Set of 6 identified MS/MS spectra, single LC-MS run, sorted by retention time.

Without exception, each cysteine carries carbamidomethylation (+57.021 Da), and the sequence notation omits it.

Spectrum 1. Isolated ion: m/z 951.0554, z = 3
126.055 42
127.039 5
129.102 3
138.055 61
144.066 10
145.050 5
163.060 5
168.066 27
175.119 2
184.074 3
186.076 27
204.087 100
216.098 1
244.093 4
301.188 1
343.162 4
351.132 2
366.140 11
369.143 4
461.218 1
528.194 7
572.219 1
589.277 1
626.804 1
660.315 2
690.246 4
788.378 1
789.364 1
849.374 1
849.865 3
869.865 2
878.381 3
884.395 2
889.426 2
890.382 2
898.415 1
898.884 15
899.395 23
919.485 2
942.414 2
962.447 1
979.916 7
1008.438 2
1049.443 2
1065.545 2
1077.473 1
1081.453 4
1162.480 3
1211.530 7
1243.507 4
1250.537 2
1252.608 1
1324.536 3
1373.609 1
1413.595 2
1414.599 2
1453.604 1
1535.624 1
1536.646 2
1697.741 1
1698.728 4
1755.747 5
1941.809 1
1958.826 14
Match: NEVYSN[Glycan:HexNAc3Hex3]CTQAQCGPK (highly likely)
Labelled peaks:
129.102: y1-H2O
138.055: oxonium HexNAc fragment
144.066: oxonium HexNAc fragment
168.066: oxonium HexNAc-2H2O
186.076: oxonium HexNAc-H2O
204.087: oxonium HexNAc
216.098: a2
244.093: b2
301.188: y3
343.162: b3
366.140: oxonium HexHexNAc
461.218: y4
528.194: oxonium Hex2HexNAc
589.277: y5
660.315: y6
788.378: y7
878.381: Y0²⁺
889.426: y8
979.916: Y1²⁺
1081.453: Y2²⁺
1162.480: Y3²⁺
1243.507: Y4²⁺
1250.537: y11
1324.536: Y5²⁺
1413.595: y12
1414.599: y12 13C
1755.747: Y0
1958.826: Y1

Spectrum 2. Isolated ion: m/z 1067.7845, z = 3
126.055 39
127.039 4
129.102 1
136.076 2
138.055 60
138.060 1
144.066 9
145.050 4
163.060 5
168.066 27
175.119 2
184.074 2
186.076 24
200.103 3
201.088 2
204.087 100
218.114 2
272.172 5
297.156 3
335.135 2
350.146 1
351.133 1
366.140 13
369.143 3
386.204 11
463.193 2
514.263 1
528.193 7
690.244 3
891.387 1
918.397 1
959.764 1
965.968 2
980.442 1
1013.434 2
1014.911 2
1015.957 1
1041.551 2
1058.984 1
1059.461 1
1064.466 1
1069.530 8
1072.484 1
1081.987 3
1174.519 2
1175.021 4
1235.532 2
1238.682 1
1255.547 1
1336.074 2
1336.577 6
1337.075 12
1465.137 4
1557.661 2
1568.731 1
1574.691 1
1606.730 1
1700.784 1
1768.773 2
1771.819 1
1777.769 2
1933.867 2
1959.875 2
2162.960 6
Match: NGYQPTEQNGTQQQPAQA plus an N-glycan near 1241 Da; its composition is open (highly likely)
Labelled peaks:
136.076: immonium Y
138.055: oxonium HexNAc fragment
144.066: oxonium HexNAc fragment
168.066: oxonium HexNAc-2H2O
186.076: oxonium HexNAc-H2O
200.103: y2-H2O
201.088: y2-NH3
204.087: oxonium HexNAc
218.114: y2
297.156: QPA internal
335.135: b3
366.140: oxonium HexHexNAc
386.204: y4
463.193: b4
514.263: y5
528.193: oxonium Hex2HexNAc
918.397: b8
980.442: Y0²⁺
1081.987: Y1²⁺
1557.661: b14-NH3
1574.691: b14
1959.875: Y0
2162.960: Y1

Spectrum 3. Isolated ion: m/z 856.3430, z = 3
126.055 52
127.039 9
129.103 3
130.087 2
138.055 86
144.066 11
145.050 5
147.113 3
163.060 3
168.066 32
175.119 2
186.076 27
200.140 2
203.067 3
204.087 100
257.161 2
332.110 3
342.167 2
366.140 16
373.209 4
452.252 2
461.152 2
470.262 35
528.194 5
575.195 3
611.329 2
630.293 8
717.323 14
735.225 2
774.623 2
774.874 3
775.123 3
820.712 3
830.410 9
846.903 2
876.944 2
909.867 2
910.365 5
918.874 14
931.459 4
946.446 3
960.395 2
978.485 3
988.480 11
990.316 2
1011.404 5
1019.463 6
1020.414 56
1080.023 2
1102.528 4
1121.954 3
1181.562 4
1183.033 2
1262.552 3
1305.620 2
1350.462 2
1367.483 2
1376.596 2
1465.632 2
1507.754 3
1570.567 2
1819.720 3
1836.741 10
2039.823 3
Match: SDEENCN[Glycan:HexNAc2Hex2]GTLSCPPEK (highly likely)
Labelled peaks:
129.103: y1-H2O
130.087: y1-NH3
138.055: oxonium HexNAc fragment
144.066: oxonium HexNAc fragment
147.113: y1
168.066: oxonium HexNAc-2H2O
186.076: oxonium HexNAc-H2O
203.067: b2
204.087: oxonium HexNAc
332.110: b3
366.140: oxonium HexHexNAc
373.209: y3
452.252: y4-H2O
461.152: b4
470.262: y4
528.194: oxonium Hex2HexNAc
575.195: b5
630.293: y5
717.323: y6
735.225: b6
830.410: y7
918.874: Y0²⁺
931.459: y8
988.480: y9
990.316: b9-NH3
1020.414: Y1²⁺
1102.528: y10
1121.954: Y2²⁺
1262.552: y11
1350.462: b12-NH3
1367.483: b12
1376.596: y12
1836.741: Y0
2039.823: Y1

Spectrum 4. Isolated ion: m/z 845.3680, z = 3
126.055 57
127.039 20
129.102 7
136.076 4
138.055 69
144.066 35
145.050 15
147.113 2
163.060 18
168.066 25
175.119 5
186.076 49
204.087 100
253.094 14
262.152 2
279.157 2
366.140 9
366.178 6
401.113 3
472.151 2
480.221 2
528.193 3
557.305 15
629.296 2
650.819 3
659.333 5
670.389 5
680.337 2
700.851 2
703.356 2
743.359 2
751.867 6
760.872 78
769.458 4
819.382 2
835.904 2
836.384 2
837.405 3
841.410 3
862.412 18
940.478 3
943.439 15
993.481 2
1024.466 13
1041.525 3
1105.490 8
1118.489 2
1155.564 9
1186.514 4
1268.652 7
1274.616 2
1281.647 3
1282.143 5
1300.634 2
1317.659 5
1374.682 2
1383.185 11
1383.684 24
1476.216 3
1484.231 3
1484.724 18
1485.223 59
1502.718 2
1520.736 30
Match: DHLNTVYN[Glycan:HexNAc2Hex5]VSR (highly likely)
Labelled peaks:
136.076: immonium Y
138.055: oxonium HexNAc fragment
144.066: oxonium HexNAc fragment
168.066: oxonium HexNAc-2H2O
175.119: y1
186.076: oxonium HexNAc-H2O
204.087: oxonium HexNAc
253.094: b2
262.152: y2
366.140: oxonium HexHexNAc
366.178: b3
480.221: b4
528.193: oxonium Hex2HexNAc
629.296: Y3³⁺
659.333: Y0²⁺
680.337: b6
760.872: Y1²⁺
862.412: Y2²⁺
943.439: Y3²⁺
1024.466: Y4²⁺
1105.490: Y5²⁺
1317.659: Y0
1520.736: Y1

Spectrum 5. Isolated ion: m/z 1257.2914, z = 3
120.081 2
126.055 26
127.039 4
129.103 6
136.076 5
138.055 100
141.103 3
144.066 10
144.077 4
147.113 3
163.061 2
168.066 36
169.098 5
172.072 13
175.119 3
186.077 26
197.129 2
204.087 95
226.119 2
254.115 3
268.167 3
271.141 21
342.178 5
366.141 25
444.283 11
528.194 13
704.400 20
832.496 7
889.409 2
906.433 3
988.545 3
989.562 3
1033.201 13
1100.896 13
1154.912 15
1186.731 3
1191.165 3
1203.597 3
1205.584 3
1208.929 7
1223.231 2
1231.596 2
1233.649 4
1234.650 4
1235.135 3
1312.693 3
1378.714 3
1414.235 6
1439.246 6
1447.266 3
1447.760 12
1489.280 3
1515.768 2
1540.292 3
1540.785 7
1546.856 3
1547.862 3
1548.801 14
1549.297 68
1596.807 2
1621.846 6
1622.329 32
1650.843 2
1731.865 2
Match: NGVASSLNYVDLNGTSDQLLKPYPSLK with an N-glycan of about 876 Da, composition not settled (highly likely)
Labelled peaks:
129.103: y1-H2O
136.076: immonium Y
138.055: oxonium HexNAc fragment
144.066: oxonium HexNAc fragment
144.077: a2
147.113: y1
168.066: oxonium HexNAc-2H2O
172.072: b2
186.077: oxonium HexNAc-H2O
204.087: oxonium HexNAc
254.115: b3-NH3
271.141: b3
342.178: b4
366.141: oxonium HexHexNAc
444.283: y4
528.194: oxonium Hex2HexNAc
704.400: y6
832.496: y7
889.409: b9-NH3
906.433: b9
1186.731: y10
1447.266: Y0²⁺
1546.856: y14
1547.862: y14 13C
1548.801: Y1²⁺

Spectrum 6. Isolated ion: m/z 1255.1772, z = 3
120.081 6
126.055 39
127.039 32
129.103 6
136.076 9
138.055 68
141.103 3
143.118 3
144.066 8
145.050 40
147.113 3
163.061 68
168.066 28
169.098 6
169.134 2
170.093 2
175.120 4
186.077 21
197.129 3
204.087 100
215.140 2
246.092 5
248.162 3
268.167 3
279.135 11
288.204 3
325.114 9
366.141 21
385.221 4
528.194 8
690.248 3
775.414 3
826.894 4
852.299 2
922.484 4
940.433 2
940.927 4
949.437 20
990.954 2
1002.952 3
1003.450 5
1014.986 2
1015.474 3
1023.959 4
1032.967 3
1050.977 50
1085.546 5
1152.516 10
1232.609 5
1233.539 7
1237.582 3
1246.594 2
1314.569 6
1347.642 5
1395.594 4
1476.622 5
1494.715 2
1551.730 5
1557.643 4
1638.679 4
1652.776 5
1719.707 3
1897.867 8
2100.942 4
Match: N[Glycan:HexNAc2Hex9]MTGFDFYFNYLHTK picked at isotope +1 (highly likely)
Labelled peaks:
120.081: immonium F
129.103: y1-H2O
136.076: immonium Y
138.055: oxonium HexNAc fragment
144.066: oxonium HexNAc fragment
147.113: y1
168.066: oxonium HexNAc-2H2O
186.077: oxonium HexNAc-H2O
204.087: oxonium HexNAc
246.092: b2
248.162: y2
366.141: oxonium HexHexNAc
385.221: y3
528.194: oxonium Hex2HexNAc
775.414: y6
826.894: y13²⁺
922.484: y7
949.437: Y0²⁺
1050.977: Y1²⁺
1085.546: y8
1152.516: Y2²⁺
1232.609: y9
1233.539: Y3²⁺
1314.569: Y4²⁺
1347.642: y10
1395.594: Y5²⁺
1494.715: y11
1551.730: y12
1652.776: y13
1897.867: Y0
2100.942: Y1

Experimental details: The specimen is from Bombyx mori. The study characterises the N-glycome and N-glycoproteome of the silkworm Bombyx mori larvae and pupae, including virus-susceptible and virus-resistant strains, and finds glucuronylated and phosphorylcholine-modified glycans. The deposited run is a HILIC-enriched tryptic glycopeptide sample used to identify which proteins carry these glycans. Experimental condition: extract: HILIC glycopeptide enrichment, trypsin in-solution digest. Proteolytic enzyme: trypsin. The spectra come from Q Exactive HF, and fragmentation was by HCD.